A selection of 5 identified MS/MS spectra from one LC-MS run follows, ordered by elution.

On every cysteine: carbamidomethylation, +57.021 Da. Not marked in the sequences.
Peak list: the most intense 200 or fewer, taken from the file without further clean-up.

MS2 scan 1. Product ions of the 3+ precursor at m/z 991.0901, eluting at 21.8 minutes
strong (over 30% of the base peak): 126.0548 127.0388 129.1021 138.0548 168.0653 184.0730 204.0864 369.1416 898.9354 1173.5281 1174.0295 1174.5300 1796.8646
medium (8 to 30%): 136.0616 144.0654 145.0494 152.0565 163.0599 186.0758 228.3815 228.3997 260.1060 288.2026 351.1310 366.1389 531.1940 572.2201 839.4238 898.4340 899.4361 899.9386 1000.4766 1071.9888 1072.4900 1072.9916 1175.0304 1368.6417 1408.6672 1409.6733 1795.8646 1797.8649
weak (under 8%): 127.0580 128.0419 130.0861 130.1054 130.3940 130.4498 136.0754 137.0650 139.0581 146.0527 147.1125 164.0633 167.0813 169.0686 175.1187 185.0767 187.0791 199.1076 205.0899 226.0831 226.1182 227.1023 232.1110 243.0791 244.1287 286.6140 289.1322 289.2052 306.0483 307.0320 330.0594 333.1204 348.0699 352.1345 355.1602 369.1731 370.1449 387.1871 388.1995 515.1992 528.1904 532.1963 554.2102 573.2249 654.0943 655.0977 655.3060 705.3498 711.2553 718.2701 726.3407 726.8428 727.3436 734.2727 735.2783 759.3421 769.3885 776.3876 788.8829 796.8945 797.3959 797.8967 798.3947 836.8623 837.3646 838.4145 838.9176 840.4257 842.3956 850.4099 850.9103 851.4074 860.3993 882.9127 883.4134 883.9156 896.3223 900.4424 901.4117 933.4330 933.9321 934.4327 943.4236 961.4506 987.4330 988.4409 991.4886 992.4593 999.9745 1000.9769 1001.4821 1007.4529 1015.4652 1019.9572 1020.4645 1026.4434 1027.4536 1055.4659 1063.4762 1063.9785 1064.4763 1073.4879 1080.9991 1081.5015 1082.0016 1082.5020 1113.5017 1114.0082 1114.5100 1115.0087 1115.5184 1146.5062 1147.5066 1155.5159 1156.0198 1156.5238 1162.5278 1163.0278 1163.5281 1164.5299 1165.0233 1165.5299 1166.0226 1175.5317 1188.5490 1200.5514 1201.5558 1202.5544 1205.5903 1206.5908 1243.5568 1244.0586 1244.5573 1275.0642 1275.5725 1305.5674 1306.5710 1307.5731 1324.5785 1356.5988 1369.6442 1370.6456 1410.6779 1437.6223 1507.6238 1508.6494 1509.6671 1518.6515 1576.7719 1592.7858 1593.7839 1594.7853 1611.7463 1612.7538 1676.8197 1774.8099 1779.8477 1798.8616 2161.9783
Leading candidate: VCKPFAN[Glycan:HexNAc2Hex6]ASTNDIR - very likely, 90%
Chemical formula: C119H195N23O62S
Intensity explained: 41%
Backbone bonds with an ion: 6 of 13
Peak identities: 138.0548 is ox HexNAc fragment; 139.0581 is ox HexNAc fragment 13C; 144.0654 is ox HexNAc fragment; 168.0653 is ox HexNAc-2H2O; 169.0686 is ox HexNAc-2H2O 13C; 175.1187 is y1; 186.0758 is ox HexNAc-H2O; 187.0791 is ox HexNAc-H2O 13C; 204.0864 is ox HexNAc; 205.0899 is ox HexNAc 13C; 260.1060 is b2; 288.2026 is y2; 289.2052 is y2 13C; 366.1389 is ox HexHexNAc; 528.1904 is ox Hex2HexNAc; 705.3498 is y6; 776.3876 is y7; 796.8945 is Y0(2+); 797.3959 is Y0(2+) 13C; 797.8967 is Y0(2+) 13C2; 798.3947 is Y0(2+) 13C3; 898.4340 is Y1(2+); 898.9354 is Y1(2+) 13C; 899.4361 is Y1(2+) 13C2; 899.9386 is Y1(2+) 13C3; 999.9745 is Y2(2+); 1000.4766 is Y2(2+) 13C; 1000.9769 is Y2(2+) 13C2; 1001.4821 is Y2(2+) 13C3; 1080.9991 is Y3(2+); 1081.5015 is Y3(2+) 13C; 1082.0016 is Y3(2+) 13C2; 1082.5020 is Y3(2+) 13C3; 1173.5281 is b11-NH3; 1174.5300 is b11-NH3 13C; 1175.5317 is b11-NH3 13C2; 1205.5903 is y11; 1206.5908 is y11 13C; 1592.7858 is Y0; 1593.7839 is Y0 13C; 1594.7853 is Y0 13C2; 1795.8646 is Y1; 1796.8646 is Y1 13C; 1797.8649 is Y1 13C2; 1798.8616 is Y1 13C3

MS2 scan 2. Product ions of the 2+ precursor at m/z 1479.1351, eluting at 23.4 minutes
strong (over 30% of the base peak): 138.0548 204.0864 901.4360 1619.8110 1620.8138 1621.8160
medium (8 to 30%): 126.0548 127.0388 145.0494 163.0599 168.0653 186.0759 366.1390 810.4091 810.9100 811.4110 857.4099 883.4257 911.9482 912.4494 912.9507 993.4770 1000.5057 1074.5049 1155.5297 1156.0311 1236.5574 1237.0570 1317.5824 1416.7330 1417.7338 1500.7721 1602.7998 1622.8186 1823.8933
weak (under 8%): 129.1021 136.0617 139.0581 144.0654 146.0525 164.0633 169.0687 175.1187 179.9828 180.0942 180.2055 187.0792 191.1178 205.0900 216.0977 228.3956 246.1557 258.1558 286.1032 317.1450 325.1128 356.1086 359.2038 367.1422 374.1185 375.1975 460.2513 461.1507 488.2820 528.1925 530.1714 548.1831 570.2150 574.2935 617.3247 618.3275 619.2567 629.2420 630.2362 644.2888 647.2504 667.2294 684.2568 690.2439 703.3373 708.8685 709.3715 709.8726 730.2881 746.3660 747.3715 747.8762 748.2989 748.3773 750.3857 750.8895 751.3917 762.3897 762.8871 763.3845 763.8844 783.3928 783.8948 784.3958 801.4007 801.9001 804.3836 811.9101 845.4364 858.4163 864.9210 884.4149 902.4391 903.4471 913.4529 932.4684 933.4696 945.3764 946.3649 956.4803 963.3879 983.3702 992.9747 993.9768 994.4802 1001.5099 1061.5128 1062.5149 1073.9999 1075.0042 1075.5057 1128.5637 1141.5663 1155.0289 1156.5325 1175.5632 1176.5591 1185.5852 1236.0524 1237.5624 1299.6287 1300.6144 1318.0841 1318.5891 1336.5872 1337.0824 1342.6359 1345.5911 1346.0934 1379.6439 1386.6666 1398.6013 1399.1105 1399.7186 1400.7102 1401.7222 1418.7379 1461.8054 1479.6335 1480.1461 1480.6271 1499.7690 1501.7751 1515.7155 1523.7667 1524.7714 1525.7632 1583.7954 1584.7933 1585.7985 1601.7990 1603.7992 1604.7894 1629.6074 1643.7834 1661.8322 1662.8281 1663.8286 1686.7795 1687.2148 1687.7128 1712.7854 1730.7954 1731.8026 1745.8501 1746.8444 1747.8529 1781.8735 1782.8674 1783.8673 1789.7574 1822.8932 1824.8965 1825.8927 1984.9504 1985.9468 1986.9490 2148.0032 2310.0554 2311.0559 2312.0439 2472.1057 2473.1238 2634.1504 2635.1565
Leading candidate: KIN[Glycan:HexNAc2Hex7]ESVEELEAR - very likely, 90%
Chemical formula: C117H197N19O68
Intensity explained: 49%
Backbone bonds with an ion: 8 of 11
Peak identities: 138.0548 is ox HexNAc fragment; 139.0581 is ox HexNAc fragment 13C; 144.0654 is ox HexNAc fragment; 168.0653 is ox HexNAc-2H2O; 169.0687 is ox HexNAc-2H2O 13C; 175.1187 is y1; 186.0759 is ox HexNAc-H2O; 187.0792 is ox HexNAc-H2O 13C; 204.0864 is ox HexNAc; 205.0900 is ox HexNAc 13C; 246.1557 is y2; 366.1390 is ox HexHexNAc; 367.1422 is ox HexHexNAc 13C; 488.2820 is y4; 528.1925 is ox Hex2HexNAc; 617.3247 is y5; 618.3275 is y5 13C; 708.8685 is Y0(2+); 709.3715 is Y0(2+) 13C; 709.8726 is Y0(2+) 13C2; 746.3660 is y6; 747.3715 is y6 13C; 783.3928 is b7-NH3; 784.3958 is b7-NH3 13C; 810.4091 is Y1(2+); 810.9100 is Y1(2+) 13C; 811.4110 is Y1(2+) 13C2; 811.9101 is Y1(2+) 13C3; 911.9482 is Y2(2+); 912.4494 is Y2(2+) 13C; 912.9507 is Y2(2+) 13C2; 913.4529 is Y2(2+) 13C3; 932.4684 is y8; 933.4696 is y8 13C; 992.9747 is Y3(2+); 1061.5128 is y9; 1062.5149 is y9 13C; 1073.9999 is Y4(2+); 1155.0289 is Y5(2+); 1175.5632 is y10; 1176.5591 is y10 13C; 1416.7330 is Y0; 1417.7338 is Y0 13C; 1418.7379 is Y0 13C2; 1619.8110 is Y1; 1620.8138 is Y1 13C; 1621.8160 is Y1 13C2; 1622.8186 is Y1 13C3; 1822.8932 is Y2

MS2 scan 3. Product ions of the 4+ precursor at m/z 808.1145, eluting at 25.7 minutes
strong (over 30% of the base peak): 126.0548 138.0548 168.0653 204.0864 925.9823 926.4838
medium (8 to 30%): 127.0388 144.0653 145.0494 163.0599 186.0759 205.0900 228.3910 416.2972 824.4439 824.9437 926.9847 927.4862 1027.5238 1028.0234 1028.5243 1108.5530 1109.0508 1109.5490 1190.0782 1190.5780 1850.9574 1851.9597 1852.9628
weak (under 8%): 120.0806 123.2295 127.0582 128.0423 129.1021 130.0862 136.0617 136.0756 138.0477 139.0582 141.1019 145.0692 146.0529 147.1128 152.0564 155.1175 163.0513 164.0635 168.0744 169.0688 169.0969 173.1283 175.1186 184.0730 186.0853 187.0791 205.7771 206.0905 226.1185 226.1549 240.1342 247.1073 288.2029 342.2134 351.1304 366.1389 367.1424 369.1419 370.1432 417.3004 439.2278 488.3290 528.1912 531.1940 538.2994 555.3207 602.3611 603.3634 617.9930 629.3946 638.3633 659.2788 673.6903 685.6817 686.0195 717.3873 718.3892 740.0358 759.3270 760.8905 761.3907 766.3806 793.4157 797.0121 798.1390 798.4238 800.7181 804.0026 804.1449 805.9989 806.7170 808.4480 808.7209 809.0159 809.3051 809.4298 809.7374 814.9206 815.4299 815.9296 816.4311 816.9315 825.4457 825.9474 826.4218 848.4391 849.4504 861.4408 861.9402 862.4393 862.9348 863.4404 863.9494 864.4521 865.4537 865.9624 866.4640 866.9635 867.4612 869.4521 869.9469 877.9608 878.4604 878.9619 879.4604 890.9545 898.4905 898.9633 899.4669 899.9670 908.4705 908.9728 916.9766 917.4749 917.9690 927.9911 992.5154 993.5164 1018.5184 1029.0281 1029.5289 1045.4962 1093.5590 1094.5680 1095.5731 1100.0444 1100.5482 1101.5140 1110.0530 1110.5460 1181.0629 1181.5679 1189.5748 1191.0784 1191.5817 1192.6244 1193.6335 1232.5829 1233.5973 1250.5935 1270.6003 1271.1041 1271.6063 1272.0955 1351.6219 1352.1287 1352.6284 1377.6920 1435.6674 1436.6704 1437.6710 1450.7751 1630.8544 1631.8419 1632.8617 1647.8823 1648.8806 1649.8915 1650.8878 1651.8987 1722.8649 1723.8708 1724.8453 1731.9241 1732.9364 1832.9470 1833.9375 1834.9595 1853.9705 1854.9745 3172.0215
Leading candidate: KAAAN[Glycan:HexNAc3Hex6]VTQFDADLRK - very likely, 90%
Chemical formula: C131H217N25O68
Intensity explained: 65%
Backbone bonds with an ion: 8 of 14
Peak identities: 120.0806 is F immonium; 129.1021 is y1-H2O; 138.0548 is ox HexNAc fragment; 139.0582 is ox HexNAc fragment 13C; 144.0653 is ox HexNAc fragment; 145.0692 is ox HexNAc fragment 13C; 147.1128 is y1; 168.0653 is ox HexNAc-2H2O; 169.0688 is ox HexNAc-2H2O 13C; 186.0759 is ox HexNAc-H2O; 186.0853 is int. AN; 187.0791 is ox HexNAc-H2O 13C; 204.0864 is ox HexNAc; 205.0900 is ox HexNAc 13C; 366.1389 is ox HexHexNAc; 367.1424 is ox HexHexNAc 13C; 416.2972 is y3; 417.3004 is y3 13C; 439.2278 is b5-NH3; 528.1912 is ox Hex2HexNAc; 538.2994 is b6-NH3; 555.3207 is b6; 602.3611 is y5; 603.3634 is y5 13C; 717.3873 is y6; 718.3892 is y6 13C; 824.4439 is Y0(2+); 824.9437 is Y0(2+) 13C; 825.4457 is Y0(2+) 13C2; 825.9474 is Y0(2+) 13C3; 864.4521 is y7; 865.4537 is y7 13C; 925.9823 is Y1(2+); 926.4838 is Y1(2+) 13C; 926.9847 is Y1(2+) 13C2; 927.4862 is Y1(2+) 13C3; 992.5154 is y8; 993.5164 is y8 13C; 1027.5238 is Y2(2+); 1028.0234 is Y2(2+) 13C; 1028.5243 is Y2(2+) 13C2; 1029.0281 is Y2(2+) 13C3; 1093.5590 is y9; 1094.5680 is y9 13C; 1095.5731 is y9 13C2; 1108.5530 is Y3(2+); 1109.0508 is Y3(2+) 13C; 1109.5490 is Y3(2+) 13C2; 1110.0530 is Y3(2+) 13C3; 1189.5748 is Y4(2+); 1190.0782 is Y4(2+) 13C; 1190.5780 is Y4(2+) 13C2; 1191.0784 is Y4(2+) 13C3; 1192.6244 is y10; 1193.6335 is y10 13C; 1232.5829 is b12; 1270.6003 is Y5(2+); 1271.1041 is Y5(2+) 13C; 1271.6063 is Y5(2+) 13C2; 1647.8823 is Y0; 1648.8806 is Y0 13C; 1649.8915 is Y0 13C2; 1650.8878 is Y0 13C3; 1850.9574 is Y1; 1851.9597 is Y1 13C; 1852.9628 is Y1 13C2; 1853.9705 is Y1 13C3

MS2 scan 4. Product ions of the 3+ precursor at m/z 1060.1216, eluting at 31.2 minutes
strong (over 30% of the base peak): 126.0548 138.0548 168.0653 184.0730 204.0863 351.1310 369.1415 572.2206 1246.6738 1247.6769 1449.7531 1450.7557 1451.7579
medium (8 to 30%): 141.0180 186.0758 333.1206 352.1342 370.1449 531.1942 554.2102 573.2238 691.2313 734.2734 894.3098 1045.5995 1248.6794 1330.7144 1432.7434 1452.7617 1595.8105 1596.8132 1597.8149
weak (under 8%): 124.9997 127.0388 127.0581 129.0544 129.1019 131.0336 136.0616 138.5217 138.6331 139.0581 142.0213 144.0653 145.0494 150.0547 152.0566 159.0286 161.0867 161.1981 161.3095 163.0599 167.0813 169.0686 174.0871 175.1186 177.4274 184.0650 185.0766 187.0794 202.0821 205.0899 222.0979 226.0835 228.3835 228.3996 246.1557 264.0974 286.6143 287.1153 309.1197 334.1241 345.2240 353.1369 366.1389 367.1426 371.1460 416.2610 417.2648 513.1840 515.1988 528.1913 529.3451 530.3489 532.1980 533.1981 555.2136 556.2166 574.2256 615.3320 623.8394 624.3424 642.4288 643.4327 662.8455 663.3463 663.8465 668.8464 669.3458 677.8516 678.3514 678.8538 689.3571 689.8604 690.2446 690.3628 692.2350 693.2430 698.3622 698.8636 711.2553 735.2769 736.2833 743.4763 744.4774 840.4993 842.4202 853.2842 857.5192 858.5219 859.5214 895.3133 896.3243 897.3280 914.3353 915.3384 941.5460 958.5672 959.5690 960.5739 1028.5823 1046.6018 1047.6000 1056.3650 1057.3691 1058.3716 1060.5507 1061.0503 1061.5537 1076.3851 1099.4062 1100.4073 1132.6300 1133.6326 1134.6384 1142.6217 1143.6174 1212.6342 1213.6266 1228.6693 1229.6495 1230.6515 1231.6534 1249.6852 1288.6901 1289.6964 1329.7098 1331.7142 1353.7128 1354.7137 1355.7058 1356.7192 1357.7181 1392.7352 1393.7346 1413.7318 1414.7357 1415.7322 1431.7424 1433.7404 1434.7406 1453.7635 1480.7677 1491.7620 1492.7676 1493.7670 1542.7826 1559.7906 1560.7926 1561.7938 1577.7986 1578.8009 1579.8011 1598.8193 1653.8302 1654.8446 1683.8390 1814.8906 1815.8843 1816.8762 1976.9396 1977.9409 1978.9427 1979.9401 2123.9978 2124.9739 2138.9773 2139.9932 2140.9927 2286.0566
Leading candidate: N[Glycan:HexNAc4Hex6Fuc1]SSTNTLLAVAR picked at isotope +1 - very likely, 90%
Chemical formula: C125H213N21O73
Intensity explained: 51%
Backbone bonds with an ion: 11 of 11
Peak identities: 138.0548 is ox HexNAc fragment; 139.0581 is ox HexNAc fragment 13C; 144.0653 is ox HexNAc fragment; 168.0653 is ox HexNAc-2H2O; 169.0686 is ox HexNAc-2H2O 13C; 175.1186 is y1; 184.0730 is b2-H2O; 185.0766 is b2-H2O 13C; 186.0758 is ox HexNAc-H2O; 187.0794 is ox HexNAc-H2O 13C; 202.0821 is b2; 204.0863 is ox HexNAc; 205.0899 is ox HexNAc 13C; 246.1557 is y2; 345.2240 is y3; 366.1389 is ox HexHexNAc; 367.1426 is ox HexHexNAc 13C; 416.2610 is y4; 417.2648 is y4 13C; 528.1913 is ox Hex2HexNAc; 529.3451 is y5; 530.3489 is y5 13C; 623.8394 is Y0(2+); 624.3424 is Y0(2+) 13C; 642.4288 is y6; 643.4327 is y6 13C; 743.4763 is y7; 744.4774 is y7 13C; 857.5192 is y8; 858.5219 is y8 13C; 859.5214 is y8 13C2; 958.5672 is y9; 959.5690 is y9 13C; 960.5739 is y9 13C2; 1045.5995 is y10; 1046.6018 is y10 13C; 1047.6000 is y10 13C2; 1132.6300 is y11; 1133.6326 is y11 13C; 1134.6384 is y11 13C2; 1246.6738 is Y0; 1247.6769 is Y0 13C; 1248.6794 is Y0 13C2; 1249.6852 is Y0 13C3; 1449.7531 is Y1; 1450.7557 is Y1 13C; 1451.7579 is Y1 13C2; 1452.7617 is Y1 13C3; 1595.8105 is Y1+Fuc; 1596.8132 is Y1+Fuc 13C; 1597.8149 is Y1+Fuc 13C2; 1598.8193 is Y1+Fuc 13C3; 1976.9396 is Y4; 1977.9409 is Y4 13C; 1978.9427 is Y4 13C2; 1979.9401 is Y4 13C3

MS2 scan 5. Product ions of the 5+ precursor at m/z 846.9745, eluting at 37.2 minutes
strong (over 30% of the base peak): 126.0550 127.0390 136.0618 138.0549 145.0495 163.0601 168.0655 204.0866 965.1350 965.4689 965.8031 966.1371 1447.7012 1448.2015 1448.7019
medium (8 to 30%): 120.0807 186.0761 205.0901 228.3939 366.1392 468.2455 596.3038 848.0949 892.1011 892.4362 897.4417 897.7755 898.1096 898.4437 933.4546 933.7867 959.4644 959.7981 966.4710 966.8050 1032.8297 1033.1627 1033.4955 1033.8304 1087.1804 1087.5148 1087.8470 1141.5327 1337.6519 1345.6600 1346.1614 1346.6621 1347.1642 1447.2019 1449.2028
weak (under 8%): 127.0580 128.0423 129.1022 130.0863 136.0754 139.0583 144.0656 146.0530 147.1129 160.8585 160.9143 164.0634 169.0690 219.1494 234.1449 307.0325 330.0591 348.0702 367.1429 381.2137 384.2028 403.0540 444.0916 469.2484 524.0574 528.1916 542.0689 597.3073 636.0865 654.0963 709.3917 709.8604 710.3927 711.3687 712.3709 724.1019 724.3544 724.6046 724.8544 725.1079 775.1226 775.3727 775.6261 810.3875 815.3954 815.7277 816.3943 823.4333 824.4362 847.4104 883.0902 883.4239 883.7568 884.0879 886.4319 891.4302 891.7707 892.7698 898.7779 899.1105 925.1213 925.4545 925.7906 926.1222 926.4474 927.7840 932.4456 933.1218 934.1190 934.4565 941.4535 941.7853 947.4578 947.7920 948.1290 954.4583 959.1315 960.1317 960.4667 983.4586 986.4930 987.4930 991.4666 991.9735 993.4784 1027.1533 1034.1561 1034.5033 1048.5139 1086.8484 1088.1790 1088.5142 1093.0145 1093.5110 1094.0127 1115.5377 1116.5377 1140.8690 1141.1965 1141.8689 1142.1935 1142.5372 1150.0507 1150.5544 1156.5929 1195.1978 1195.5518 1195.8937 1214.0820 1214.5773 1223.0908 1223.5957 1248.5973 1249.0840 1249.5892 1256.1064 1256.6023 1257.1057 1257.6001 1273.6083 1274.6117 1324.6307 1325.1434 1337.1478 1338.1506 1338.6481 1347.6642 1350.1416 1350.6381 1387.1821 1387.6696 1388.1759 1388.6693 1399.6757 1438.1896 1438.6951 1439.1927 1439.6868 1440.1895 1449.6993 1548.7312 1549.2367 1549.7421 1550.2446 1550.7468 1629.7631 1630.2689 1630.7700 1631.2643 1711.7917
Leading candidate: VFHNGRPYGKFN[Glycan:HexNAc2Hex7]GTEYNIQSFSK - very likely, 90%
Chemical formula: C181H272N36O80
Intensity explained: 61%
Backbone bonds with an ion: 13 of 22
Peak identities: 120.0807 is F immonium; 129.1022 is y1-H2O; 130.0863 is y1-NH3; 136.0754 is Y immonium; 138.0549 is ox HexNAc fragment; 139.0583 is ox HexNAc fragment 13C; 144.0656 is ox HexNAc fragment; 147.1129 is y1; 168.0655 is ox HexNAc-2H2O; 169.0690 is ox HexNAc-2H2O 13C; 186.0761 is ox HexNAc-H2O; 204.0866 is ox HexNAc; 205.0901 is ox HexNAc 13C; 219.1494 is a2; 234.1449 is y2; 366.1392 is ox HexHexNAc; 367.1429 is ox HexHexNAc 13C; 381.2137 is y3; 384.2028 is b3; 468.2455 is y4; 469.2484 is y4 13C; 528.1916 is ox Hex2HexNAc; 596.3038 is y5; 597.3073 is y5 13C; 709.3917 is y6; 710.3927 is y6 13C; 711.3687 is b6; 712.3709 is b6 13C; 724.1019 is Y1(4+); 724.3544 is Y1(4+) 13C; 724.6046 is Y1(4+) 13C2; 724.8544 is Y1(4+) 13C3; 815.3954 is y21(3+); 815.7277 is y21(3+) 13C; 823.4333 is y7; 824.4362 is y7 13C; 897.4417 is Y0(3+); 897.7755 is Y0(3+) 13C; 898.1096 is Y0(3+) 13C2; 898.4437 is Y0(3+) 13C3; 965.1350 is Y1(3+); 965.4689 is Y1(3+) 13C; 965.8031 is Y1(3+) 13C2; 966.1371 is Y1(3+) 13C3; 986.4930 is y8; 987.4930 is y8 13C; 991.4666 is b17(2+); 991.9735 is b17(2+) 13C; 1032.8297 is Y2(3+); 1033.1627 is Y2(3+) 13C; 1033.4955 is Y2(3+) 13C2; 1033.8304 is Y2(3+) 13C3; 1086.8484 is Y3(3+); 1087.1804 is Y3(3+) 13C; 1087.5148 is Y3(3+) 13C2; 1087.8470 is Y3(3+) 13C3; 1115.5377 is y9; 1116.5377 is y9 13C; 1140.8690 is Y4(3+); 1141.1965 is Y4(3+) 13C; 1141.5327 is Y4(3+) 13C2; 1141.8689 is Y4(3+) 13C3; 1214.0820 is y21-NH3(2+); 1214.5773 is y21-NH3(2+) 13C; 1273.6083 is y11; 1274.6117 is y11 13C; 1345.6600 is Y0(2+); 1346.1614 is Y0(2+) 13C; 1346.6621 is Y0(2+) 13C2; 1347.1642 is Y0(2+) 13C3; 1447.2019 is Y1(2+); 1447.7012 is Y1(2+) 13C; 1448.2015 is Y1(2+) 13C2; 1448.7019 is Y1(2+) 13C3; 1548.7312 is Y2(2+); 1549.2367 is Y2(2+) 13C; 1549.7421 is Y2(2+) 13C2; 1550.2446 is Y2(2+) 13C3; 1629.7631 is Y3(2+); 1630.2689 is Y3(2+) 13C; 1630.7700 is Y3(2+) 13C2; 1631.2643 is Y3(2+) 13C3

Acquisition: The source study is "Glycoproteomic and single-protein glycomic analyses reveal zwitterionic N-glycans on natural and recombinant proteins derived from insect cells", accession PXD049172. The study's record names Spodoptera frugiperda and Trichoplusia ni. Sf9 cells grown 4 days in plain IPL-41 medium, lysed in urea, reduced, alkylated and trypsin-digested; C18-SPE cleanup, then IP-HILIC (TSK-Amide 80) glycopeptide fractionation; data-dependent nanoLC-ESI-MS/MS on an Orbitrap Exploris 480. Recorded for this sample: strain: Sf9; material: whole cell lysate; medium: IPL-41 medium without additives; time: 4 days; extract: tryptic glycopeptides, IP-HILIC enriched; fraction: IP-HILIC fraction 35. Digested with trypsin. The peptides were measured on Orbitrap Exploris 480.